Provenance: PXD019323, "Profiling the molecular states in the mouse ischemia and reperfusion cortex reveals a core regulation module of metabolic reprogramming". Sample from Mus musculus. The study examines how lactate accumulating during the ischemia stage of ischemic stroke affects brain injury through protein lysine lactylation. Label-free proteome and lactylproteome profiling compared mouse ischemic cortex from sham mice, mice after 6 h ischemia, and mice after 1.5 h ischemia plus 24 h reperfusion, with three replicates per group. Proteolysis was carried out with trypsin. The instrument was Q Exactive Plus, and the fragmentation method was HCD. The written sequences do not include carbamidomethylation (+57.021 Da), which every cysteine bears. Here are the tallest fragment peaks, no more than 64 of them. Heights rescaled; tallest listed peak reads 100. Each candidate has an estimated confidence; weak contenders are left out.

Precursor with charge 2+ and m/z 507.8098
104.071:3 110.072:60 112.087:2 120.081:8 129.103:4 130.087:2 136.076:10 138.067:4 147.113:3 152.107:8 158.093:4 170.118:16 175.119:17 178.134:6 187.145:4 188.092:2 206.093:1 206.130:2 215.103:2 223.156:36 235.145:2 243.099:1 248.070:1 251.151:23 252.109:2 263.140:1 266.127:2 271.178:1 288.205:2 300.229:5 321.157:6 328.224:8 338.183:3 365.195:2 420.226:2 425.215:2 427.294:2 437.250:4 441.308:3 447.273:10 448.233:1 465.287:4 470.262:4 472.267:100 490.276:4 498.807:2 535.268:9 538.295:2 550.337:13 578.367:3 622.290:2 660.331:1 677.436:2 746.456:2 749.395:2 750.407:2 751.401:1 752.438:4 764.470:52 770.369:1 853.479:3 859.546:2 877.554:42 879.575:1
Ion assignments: y1 at 175.119, y2 at 338.183, y3 at 437.250, y4 at 550.337, y5 at 764.470, y6 at 877.554, b2 at 251.151, b3 at 465.287, b4 at 578.367, b5 at 677.436, y1-NH3 at 158.093, y2-NH3 at 321.157, y3-NH3 at 420.226, b3-H2O at 447.273, a2 at 223.156, precursor-H2O++ at 498.807, internal VY-CO at 235.145, internal VY at 263.140, internal LK[hydroxyisobutyryl]-CO at 300.229, internal LK[hydroxyisobutyryl] at 328.224, internal K[hydroxyisobutyryl]IV at 427.294, internal LK[hydroxyisobutyryl]I at 441.308, H immonium at 110.072, R-NH3 immonium at 112.087, Y immonium at 136.076
Suggested sequence: HLK[hydroxyisobutyryl]IVYR, 0.90
Modifications: hydroxyisobutyrylation on K3
Elemental formula: C48H79N13O11
Intensity explained: 59%
Protein match: Large ribosomal subunit protein eL37 (Rpl37, Q9D823)
Residues: 66-72
Precursor neutral mass: 1013.605 Da